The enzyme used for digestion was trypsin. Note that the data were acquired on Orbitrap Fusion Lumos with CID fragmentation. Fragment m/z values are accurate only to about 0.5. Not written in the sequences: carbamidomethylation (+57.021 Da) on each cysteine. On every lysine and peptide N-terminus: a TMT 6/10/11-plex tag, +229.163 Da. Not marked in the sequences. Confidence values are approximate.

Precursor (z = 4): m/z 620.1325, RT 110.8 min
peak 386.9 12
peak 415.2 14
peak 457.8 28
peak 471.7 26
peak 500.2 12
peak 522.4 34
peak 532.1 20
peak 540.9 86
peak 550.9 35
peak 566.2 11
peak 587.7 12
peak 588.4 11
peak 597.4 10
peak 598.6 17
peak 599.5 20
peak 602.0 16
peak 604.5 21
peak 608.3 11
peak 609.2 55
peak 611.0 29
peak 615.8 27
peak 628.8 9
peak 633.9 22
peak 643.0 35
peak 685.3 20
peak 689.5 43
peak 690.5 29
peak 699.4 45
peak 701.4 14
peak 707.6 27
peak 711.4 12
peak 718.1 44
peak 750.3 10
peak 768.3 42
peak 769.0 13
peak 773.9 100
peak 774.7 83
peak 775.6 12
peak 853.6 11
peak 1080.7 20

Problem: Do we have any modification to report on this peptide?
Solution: None.

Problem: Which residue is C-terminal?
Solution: Lysine, symbol K.

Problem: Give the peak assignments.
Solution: y8^2+ at 540.9, b10^2+ at 699.4, y12^2+ at 718.1, y11^2+ at 689.5, y13^2+ at 768.3, b9^2+ at 643.0, b7^2+ at 550.9, b6^2+ at 522.4, precursor-H2O^4+ at 615.8, b9-H2O^2+ at 633.9, y8 at 1080.7, b8^2+ at 599.5, b4^2+ or y5^2+ at 415.2, b3^2+ at 386.9, y4-NH3 at 711.4, y15^2+ at 853.6, y9^2+ at 597.4

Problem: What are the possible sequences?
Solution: KGQGLTGPSLPPGTPVRK
Probability correct: 0.99
Close rivals: none close

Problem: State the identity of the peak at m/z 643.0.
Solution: The identity of the m/z 643.0 peak is b9^2+: the first 9 residues (KGQGLTGPS), charge 2+.